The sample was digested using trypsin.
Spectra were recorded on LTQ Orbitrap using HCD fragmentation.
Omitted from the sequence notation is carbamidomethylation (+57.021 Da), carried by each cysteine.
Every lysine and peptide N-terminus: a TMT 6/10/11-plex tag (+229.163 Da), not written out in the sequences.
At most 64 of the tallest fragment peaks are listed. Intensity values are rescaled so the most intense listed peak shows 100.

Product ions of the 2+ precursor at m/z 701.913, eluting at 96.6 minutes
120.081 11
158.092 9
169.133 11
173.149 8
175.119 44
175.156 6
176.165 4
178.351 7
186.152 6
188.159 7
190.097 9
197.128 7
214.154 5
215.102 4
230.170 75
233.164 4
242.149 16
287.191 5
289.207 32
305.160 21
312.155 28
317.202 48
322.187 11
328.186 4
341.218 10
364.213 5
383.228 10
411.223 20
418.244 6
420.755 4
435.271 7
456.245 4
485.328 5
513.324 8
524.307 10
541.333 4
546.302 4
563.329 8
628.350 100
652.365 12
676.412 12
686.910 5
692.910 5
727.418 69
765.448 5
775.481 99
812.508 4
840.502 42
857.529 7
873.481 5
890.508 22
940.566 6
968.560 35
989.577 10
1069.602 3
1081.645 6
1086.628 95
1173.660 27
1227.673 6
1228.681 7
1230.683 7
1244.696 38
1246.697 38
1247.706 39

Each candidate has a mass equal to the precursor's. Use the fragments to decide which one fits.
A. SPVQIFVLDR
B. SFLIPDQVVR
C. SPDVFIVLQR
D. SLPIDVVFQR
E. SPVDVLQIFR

Option: E; peptide: SPVDVLQIFR. Matched b and y ions: 6 for A, 3 for B, 6 for C, 3 for D and 16 for E.

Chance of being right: 0.99
Annotation: 120.08 = Imm-F, 158.09 = y(1)-17, 169.13 = internal-PV-28, 175.12 = y(1), 197.13 = internal-PV, 214.15 = internal-LQ-28, 215.10 = internal-VD, 230.17 = whole tag, 242.15 = internal-LQ, 289.21 = a(1), 305.16 = y(2)-17, 312.16 = internal-PVD, 317.20 = b(1), 322.19 = y(2), 328.19 = internal-DVL, 341.22 = internal-VLQ, 411.22 = internal-PVDV, 418.24 = y(3)-17, 435.27 = y(3), 456.25 = internal-DVLQ, 485.33 = a(3), 513.32 = b(3), 524.31 = internal-PVDVL, 546.30 = y(4)-17, 563.33 = y(4), 628.35 = b(4), 652.37 = internal-PVDVLQ, 676.41 = y(5), 692.91 = precursor-18(2+), 727.42 = b(5), 775.48 = y(6), 812.51 = a(6), 840.50 = b(6), 873.48 = y(7)-17, 890.51 = y(7), 940.57 = a(7), 968.56 = b(7), 989.58 = y(8), 1069.60 = y(9)-17, 1081.65 = b(8), 1086.63 = y(9)